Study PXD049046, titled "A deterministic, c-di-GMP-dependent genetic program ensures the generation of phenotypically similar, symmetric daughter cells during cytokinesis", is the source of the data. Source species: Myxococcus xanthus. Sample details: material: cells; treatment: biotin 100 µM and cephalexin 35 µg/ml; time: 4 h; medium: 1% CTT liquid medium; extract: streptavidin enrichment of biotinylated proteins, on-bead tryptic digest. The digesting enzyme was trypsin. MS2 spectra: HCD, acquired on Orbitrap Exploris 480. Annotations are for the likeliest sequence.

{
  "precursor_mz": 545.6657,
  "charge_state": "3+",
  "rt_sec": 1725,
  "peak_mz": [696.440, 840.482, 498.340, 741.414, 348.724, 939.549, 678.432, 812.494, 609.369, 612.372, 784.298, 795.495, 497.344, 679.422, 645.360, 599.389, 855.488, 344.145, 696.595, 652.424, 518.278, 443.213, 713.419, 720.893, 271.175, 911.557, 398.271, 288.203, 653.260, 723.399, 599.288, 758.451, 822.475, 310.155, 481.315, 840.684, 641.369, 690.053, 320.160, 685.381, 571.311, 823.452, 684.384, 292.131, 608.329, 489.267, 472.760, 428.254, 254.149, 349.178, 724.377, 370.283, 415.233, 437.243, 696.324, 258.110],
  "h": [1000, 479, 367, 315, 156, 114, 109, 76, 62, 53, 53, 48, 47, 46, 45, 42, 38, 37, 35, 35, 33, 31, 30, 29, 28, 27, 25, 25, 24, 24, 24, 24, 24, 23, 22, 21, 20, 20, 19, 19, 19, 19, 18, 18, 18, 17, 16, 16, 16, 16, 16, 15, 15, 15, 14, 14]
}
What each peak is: [(271.175, "y2-17"), (288.203, "y2"), (344.145, "int. VDE"), (348.724, "y6^2+"), (443.213, "int. VVDE"), (481.315, "y4-17"), (497.344, "b5"), (498.340, "y4"), (599.389, "y5"), (612.372, "b6"), (678.432, "y6-18"), (696.440, "y6"), (713.419, "a7"), (723.399, "b7-18"), (741.414, "b7"), (822.475, "b8-18"), (823.452, "b8-17"), (840.482, "b8"), (911.557, "a9"), (939.549, "b9")]
ID: KLGVVDEVVPTPILR
Reliability: 99%
Also possible: none found
Mods: none | Monoisotopic mass: 1633.9767 Da | Error: -0.9 ppm | Intensity explained: 75% | Cleavages seen: 8 of 14 | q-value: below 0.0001 | Protein's organism: Myxococcus xanthus | Measured neutral mass: 1633.975 Da | Order not fixed by the main ion series: K1-V5, P12-I13, L14-R15